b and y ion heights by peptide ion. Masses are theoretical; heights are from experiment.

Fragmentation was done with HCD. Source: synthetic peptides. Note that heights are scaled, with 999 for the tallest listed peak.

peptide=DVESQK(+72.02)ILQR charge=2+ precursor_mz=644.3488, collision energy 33
175.119	443	y1
215.103	478	b2
303.178	351	y2
344.145	149	b3
365.235	18	y5 2+
416.262	608	y3
429.264	28	y6 2+
431.177	53	b4
472.780	20	y7 2+
529.346	485	y4
729.462	560	y5
759.352	94	b6
857.520	299	y6
944.552	999	y7
1073.595	681	y8

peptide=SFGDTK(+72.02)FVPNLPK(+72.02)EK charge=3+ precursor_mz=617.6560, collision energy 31
147.113	257	y1
235.108	190	b2
276.155	99	y2
287.166	145	y4 2+
292.129	18	b3
354.664	35	b6 2+
407.156	25	b4
449.256	344	y7 2+
476.271	54	y3
477.732	21	b8 2+
498.790	24	y8 2+
508.204	66	b5
573.324	999	y4
686.408	141	y5
688.348	13	b12 2+
708.320	120	b6
800.451	223	y6
855.388	105	b7
882.464	4	y14 2+
897.504	777	y7
954.457	57	b8
996.572	58	y8
1143.641	10	y9
1165.552	33	b10

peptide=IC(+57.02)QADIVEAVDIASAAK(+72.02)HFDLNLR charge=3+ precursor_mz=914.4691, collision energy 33
175.119	991	y1
288.203	90	y2
402.246	220	y3
515.330	479	y4
630.357	108	y5
672.357	113	y11 2+
707.875	125	y12 2+
764.418	302	y13 2+
777.425	434	y6
821.931	110	y14 2+
906.984	318	y16 2+
971.505	452	y17 2+
1021.039	380	y18 2+
1077.581	226	y19 2+
1114.600	329	y8
1135.095	159	y20 2+
1170.613	239	y21 2+
1185.637	723	y9
1256.675	351	y10
1343.707	847	y11
1414.744	999	y12
1527.828	234	y13
1642.855	590	y14
1741.923	183	y15
1812.960	140	y16

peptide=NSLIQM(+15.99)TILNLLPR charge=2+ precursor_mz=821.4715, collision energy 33
175.119	301	y1
202.082	251	b2
272.172	675	y2
315.166	999	b3
385.256	254	y3
498.340	113	y4
612.383	218	y5
725.467	390	y6
838.551	218	y7
939.599	522	y8
1086.634	308	y9
1214.693	363	y10
1327.777	152	y11

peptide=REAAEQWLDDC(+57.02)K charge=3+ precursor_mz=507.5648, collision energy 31
147.113	999	y1
214.616	33	b4 2+
307.143	373	y2
343.167	80	b6 2+
357.188	119	b3
418.684	91	y6 2+
422.170	115	y3
428.225	380	b4
436.206	6	b7 2+
492.749	43	b8 2+
537.197	432	y4
550.262	29	b9 2+
557.268	419	b5
582.753	25	y9 2+
650.281	294	y5
685.326	517	b6
836.361	141	y6
871.406	172	b7
964.419	14	y7
1099.517	18	b9

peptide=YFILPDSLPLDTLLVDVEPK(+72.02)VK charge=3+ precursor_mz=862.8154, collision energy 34
147.113	90	y1
246.181	65	y2
311.139	825	b2
424.223	435	b3
446.297	84	y3
537.307	70	b4
543.350	999	y4
672.393	128	y5
771.461	234	y6
819.472	38	y14 2+
836.419	109	b7
886.488	559	y7
949.503	201	b8
985.556	506	y8
1098.641	257	y9
1211.725	35	y10
1274.667	41	b11
1312.772	33	y11
1375.714	45	b12
1637.936	71	y14

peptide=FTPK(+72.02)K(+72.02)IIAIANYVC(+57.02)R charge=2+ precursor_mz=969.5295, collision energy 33
175.119	999	y1
249.123	189	b2
546.292	125	b4
802.458	167	b13 2+